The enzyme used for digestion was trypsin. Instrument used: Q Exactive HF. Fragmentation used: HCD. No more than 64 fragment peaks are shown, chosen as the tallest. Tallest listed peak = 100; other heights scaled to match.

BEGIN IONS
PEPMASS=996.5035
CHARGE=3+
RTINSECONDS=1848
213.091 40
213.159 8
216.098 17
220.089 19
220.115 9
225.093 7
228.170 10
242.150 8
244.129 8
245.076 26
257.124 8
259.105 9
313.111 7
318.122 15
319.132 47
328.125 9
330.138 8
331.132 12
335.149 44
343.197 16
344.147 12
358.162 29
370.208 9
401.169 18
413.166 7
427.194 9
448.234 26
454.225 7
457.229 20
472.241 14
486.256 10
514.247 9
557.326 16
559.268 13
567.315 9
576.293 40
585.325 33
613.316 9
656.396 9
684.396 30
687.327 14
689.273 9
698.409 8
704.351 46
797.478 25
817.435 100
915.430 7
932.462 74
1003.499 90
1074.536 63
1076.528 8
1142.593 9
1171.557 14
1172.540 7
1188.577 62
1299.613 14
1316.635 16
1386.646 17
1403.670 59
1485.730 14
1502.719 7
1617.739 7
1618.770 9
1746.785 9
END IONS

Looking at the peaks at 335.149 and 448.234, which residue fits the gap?
Observed difference: 113.085. Matching residue: leucine or isoleucine (L/I). Residue mass: 113.084.

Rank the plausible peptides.
VKDEIVLSGNSVEDVSQNAADLQQIC[Carbamidomethyl]R 0.99

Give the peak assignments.
817.435 y6 | 1003.499 y8 | 932.462 y7 | 1074.536 y9 | 1188.577 y10 | 1403.670 y12 | 704.351 y5 | 335.149 y2 | 576.293 y4 | 585.325 b5 | 684.396 b6 | 358.162 internal-DEI | 448.234 y3 | 245.076 internal-DE | 797.478 b7 | 457.229 internal-DEIV | 216.098 internal-SQ | 1386.646 y12-NH3 | 1316.635 y11 | 557.326 a5 | 343.197 b3 | 318.122 y2-NH3 | 1299.613 y11-NH3 | 472.241 b4 | 687.327 y5-NH3 | 1171.557 y10-NH3 | 1485.730 b14 | 559.268 y4-NH3 | 344.147 internal-VED | 228.170 b2 | 486.256 internal-KDEI | 259.105 internal-SGN | 567.315 b5-H2O | 370.208 internal-LQQ | 1142.593 b11 | 656.396 a6 | 213.159 internal-IV | 330.138 internal-SQN | 257.124 internal-QQ | 244.129 internal-KD | 242.150 internal-LQ | 915.430 y7-NH3 | 454.225 b4-H2O

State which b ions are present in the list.
b2, b3, b4, b5, b6, b7, b11 and b14.

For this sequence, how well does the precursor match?
Calculation gives m/z 996.4961, hence an error of +7.4 ppm.

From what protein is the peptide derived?
Large ribosomal subunit protein uL6A (RPL9A, P05738), residues 140 to 166 (not unique: other genes encoding it, 1).